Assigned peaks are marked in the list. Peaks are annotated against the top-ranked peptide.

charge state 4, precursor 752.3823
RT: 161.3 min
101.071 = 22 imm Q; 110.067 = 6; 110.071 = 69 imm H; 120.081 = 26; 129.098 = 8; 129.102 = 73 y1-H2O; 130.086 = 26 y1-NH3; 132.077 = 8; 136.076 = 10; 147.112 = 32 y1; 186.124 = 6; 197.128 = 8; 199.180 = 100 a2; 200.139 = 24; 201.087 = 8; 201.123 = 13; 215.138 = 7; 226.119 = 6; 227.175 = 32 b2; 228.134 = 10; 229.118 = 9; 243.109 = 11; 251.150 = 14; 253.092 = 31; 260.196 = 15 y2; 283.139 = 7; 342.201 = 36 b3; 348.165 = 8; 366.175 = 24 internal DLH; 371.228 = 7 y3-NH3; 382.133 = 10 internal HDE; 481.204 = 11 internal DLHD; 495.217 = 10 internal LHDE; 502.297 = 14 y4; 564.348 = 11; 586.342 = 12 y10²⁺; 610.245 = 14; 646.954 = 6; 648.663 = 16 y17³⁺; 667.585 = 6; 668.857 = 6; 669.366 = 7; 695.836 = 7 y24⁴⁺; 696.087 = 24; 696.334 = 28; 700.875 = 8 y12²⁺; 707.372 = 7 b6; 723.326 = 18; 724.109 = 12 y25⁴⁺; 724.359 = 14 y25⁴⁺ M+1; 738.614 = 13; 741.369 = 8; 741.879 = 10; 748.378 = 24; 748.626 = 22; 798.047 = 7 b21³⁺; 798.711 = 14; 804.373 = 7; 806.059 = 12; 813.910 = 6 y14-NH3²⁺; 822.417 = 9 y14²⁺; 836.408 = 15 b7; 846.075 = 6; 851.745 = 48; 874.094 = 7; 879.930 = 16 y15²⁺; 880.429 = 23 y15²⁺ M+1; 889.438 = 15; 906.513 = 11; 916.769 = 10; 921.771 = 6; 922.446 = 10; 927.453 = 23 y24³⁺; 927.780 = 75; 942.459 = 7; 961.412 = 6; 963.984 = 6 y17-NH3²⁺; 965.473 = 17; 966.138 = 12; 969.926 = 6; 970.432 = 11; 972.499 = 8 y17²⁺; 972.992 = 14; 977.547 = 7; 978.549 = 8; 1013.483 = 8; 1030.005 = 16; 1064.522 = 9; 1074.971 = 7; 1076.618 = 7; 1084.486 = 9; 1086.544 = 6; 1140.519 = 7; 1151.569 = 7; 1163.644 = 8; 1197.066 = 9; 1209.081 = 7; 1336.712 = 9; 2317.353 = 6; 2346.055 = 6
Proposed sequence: IIDLHDEINGKDQDNDRLSAEINQLK
Reliability: 99%
Could also be: n/a
PTMs: none; Monoisotopic mass: 3005.5054 Da; Mass error: -1.8 ppm; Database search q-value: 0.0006

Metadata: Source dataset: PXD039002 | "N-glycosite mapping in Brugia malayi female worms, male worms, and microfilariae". Source species: Brugia malayi. Sample conditions: material: whole worms; time: adult male; treatment: PNGase F deglycosylation in 18O water; extract: total tryptic peptides (no enrichment). Digestion was done with trypsin. The mass spectrometer was Q Exactive.